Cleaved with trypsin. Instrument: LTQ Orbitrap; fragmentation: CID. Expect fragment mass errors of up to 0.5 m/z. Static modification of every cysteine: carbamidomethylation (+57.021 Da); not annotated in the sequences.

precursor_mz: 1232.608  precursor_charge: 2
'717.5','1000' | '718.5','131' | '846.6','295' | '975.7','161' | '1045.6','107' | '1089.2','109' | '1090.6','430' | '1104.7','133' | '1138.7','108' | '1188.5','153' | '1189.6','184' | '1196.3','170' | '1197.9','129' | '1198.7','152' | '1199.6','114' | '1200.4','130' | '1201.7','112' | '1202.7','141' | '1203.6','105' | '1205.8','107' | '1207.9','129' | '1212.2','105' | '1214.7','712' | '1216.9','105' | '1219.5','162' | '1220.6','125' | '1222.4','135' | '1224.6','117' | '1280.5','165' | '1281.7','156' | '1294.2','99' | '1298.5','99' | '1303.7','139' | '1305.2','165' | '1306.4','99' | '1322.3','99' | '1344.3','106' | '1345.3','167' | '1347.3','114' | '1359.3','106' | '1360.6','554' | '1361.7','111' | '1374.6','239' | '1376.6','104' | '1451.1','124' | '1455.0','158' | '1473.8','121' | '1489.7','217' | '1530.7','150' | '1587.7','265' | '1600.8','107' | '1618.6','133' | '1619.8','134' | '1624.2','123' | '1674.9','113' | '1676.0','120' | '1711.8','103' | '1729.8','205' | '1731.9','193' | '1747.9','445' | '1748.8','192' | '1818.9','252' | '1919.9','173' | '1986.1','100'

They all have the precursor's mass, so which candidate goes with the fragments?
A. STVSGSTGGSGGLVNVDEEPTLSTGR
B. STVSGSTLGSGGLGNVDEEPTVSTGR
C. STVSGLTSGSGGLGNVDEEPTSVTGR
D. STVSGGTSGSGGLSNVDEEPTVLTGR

C (STVSGLTSGSGGLGNVDEEPTSVTGR). The b and y ion matches total 6 for A, 20 for B, 22 for C and 5 for D.

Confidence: fairly confident, 90%
Assignments: y7 717.5, y7 iso1 718.5, y8 846.6, y9 975.7, y22++ 1045.6, y23++ 1089.2, y10 1090.6, b13 1104.7, y24++ 1138.7, y11 1189.6, y12 1303.7, y13 1360.6, y13 iso1 1361.7, b16 1374.6, y14 1473.8, b17 1489.7, y15 1530.7, y16 1587.7, b18-H2O 1600.8, y17 1674.9, y17 iso1 1676.0, b19-H2O 1729.8, y18 1731.9, b19 1747.9, b19 iso1 1748.8, y19 1818.9, y20 1919.9